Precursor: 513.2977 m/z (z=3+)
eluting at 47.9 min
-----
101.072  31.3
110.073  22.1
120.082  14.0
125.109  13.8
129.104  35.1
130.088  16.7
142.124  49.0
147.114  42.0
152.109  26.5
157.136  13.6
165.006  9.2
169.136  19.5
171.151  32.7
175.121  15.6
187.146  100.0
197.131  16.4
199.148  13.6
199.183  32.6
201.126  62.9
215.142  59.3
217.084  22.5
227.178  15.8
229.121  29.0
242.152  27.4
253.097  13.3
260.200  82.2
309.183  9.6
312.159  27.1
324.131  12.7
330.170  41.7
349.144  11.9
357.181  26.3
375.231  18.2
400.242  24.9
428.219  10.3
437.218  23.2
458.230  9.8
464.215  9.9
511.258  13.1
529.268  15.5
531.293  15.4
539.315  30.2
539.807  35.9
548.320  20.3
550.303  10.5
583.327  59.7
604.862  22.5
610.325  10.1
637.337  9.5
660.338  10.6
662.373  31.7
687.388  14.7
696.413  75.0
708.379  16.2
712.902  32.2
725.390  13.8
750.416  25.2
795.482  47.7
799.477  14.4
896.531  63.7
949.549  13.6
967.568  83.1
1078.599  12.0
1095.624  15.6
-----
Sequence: LTDLQATVLAHDIK [99%]
Mods: none; Formula: C68H116N18O22; Theoretical neutral mass: 1536.8512 Da; Matched intensity: 73%; Bonds covered: 12 of 13; Order taken from the database: A10-H11
Ions assigned: 101.072 immonium Q | 110.073 immonium H | 129.104 y1-H2O | 130.088 y1-NH3 | 147.114 y1 | 187.146 a2 | 197.131 b2-H2O | 201.126 int(TV) | 215.142 b2 | 217.084 int(TD) | 229.121 int(DL) | 242.152 int(LQ) | 253.097 int(HD) | 260.200 y2 | 312.159 b3-H2O | 330.170 b3 | 357.181 int(DLQ) | 375.231 y3 | 428.219 int(DLQA) | 437.218 int(LAHD) | 458.230 int(TDLQ) | 539.315 y10-H2O 2+ | 539.807 y10-NH3 2+ | 548.320 y10 2+ | 583.327 y5 | 604.862 y11 2+ | 662.373 y12 2+ | 687.388 b13-H2O 2+ | 696.413 y6 | 712.902 y13 2+ | 725.390 b7-H2O | 795.482 y7 | 896.531 y8 | 967.568 y9 | 1078.599 y10-NH3 | 1095.624 y10

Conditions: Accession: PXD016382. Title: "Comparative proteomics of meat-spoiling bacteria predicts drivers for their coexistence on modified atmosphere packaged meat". The sample: material: bacterial cells; medium: meat simulation medium; time: exponential growth phase. enzyme=trypsin. Spectra were acquired by HCD fragmentation; the instrument was Q Exactive HF-X.